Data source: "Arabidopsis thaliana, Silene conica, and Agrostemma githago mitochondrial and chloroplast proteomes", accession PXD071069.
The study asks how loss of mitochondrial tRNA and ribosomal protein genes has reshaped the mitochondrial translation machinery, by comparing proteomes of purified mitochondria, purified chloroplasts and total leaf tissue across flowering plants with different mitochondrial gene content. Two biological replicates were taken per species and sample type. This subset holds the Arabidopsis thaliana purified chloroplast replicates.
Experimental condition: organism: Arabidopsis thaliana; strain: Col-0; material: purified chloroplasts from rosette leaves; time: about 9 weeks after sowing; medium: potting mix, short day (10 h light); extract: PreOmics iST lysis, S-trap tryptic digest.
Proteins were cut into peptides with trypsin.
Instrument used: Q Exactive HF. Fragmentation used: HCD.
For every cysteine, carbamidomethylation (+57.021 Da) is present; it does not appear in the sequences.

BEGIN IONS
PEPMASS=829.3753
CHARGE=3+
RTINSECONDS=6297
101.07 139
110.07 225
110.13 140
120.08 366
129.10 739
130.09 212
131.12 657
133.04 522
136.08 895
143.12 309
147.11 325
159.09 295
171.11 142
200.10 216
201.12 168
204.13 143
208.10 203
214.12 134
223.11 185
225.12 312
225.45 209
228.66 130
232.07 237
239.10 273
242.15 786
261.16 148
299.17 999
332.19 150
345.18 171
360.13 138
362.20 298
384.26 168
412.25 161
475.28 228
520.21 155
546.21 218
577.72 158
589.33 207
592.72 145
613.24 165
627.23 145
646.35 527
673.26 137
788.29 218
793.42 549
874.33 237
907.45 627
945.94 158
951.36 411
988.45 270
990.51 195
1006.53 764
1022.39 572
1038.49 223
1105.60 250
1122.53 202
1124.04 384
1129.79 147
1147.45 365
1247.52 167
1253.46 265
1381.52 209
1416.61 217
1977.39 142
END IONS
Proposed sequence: WYHDEGYACAQVVNFGNLNTK (99%)
Elemental formula: C111H156N30O34S | Theoretical neutral mass: 2485.1121 Da | Precursor error: -3.2 ppm | Explained intensity: 58% | Bond coverage: 13 of 20 | Stretches of unproven order: W1-G6, C9-A10, N19-T20
Ion assignments: imm Q at 101.07 | imm H at 110.07 | imm F at 120.08 | y1-H2O at 129.10 | y1-NH3 at 130.09 | imm C(cam) at 133.04 | imm Y at 136.08 | y1 at 147.11 | imm W at 159.09 | internal AQ at 200.10 | internal VN at 214.12 | internal AC at 232.07 | internal AQV at 299.17 | y3-NH3 at 345.18 | internal CAQ at 360.13 | y3 at 362.20 | y4 at 475.28 | y5 at 589.33 | b10(2+) at 627.23 | y6 at 646.35 | b6 at 788.29 | y7 at 793.42 | y8 at 907.45 | b7 at 951.36 | y9 at 1006.53 | b8 at 1022.39 | y10 at 1105.60 | b10 at 1253.46 | b11 at 1381.52